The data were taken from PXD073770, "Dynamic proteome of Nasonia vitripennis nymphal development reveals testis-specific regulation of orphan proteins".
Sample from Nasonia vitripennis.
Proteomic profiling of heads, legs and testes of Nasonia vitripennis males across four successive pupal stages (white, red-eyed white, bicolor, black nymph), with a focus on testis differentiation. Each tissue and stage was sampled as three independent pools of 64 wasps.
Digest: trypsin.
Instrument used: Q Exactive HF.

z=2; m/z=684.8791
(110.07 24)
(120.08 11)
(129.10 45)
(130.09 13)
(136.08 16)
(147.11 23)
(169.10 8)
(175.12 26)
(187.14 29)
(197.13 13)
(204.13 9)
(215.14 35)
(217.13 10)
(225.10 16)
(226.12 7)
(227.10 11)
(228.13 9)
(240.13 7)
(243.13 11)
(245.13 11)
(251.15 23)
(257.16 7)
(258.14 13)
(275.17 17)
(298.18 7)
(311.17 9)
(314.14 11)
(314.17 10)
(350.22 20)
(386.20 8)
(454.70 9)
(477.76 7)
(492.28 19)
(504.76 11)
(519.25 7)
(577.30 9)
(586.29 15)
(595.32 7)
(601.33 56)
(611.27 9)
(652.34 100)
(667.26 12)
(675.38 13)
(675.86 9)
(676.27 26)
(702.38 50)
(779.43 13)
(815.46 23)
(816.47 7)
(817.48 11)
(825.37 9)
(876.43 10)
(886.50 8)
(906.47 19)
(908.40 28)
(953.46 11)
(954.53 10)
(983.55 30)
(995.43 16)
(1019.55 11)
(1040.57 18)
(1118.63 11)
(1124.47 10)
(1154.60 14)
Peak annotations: 147.11 y1; 204.13 y2; 275.17 y3; 601.33 y7; 702.38 y8; 815.46 y9; 886.50 y10; 983.55 y11; 492.28 y11++; 1040.57 y12; 1154.60 y13; 215.14 b2; 386.20 b4; 129.10 y1-H2O; 130.09 y1-NH3; 257.16 y3-H2O; 258.14 y3-NH3; 197.13 b2-H2O; 311.17 b3-H2O; 187.14 a2; 226.12 GPA internal
Best hit: LTNGPALTPSAAAGK - 0.99
Mods: none
Elemental formula: C59H101N17O20
Calculated mass: 1367.7409 Da
Share of listed intensity explained: 41%
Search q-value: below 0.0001
Neutral mass: 1367.744 Da
Stretches of unproven order: L1-T2, P9-A12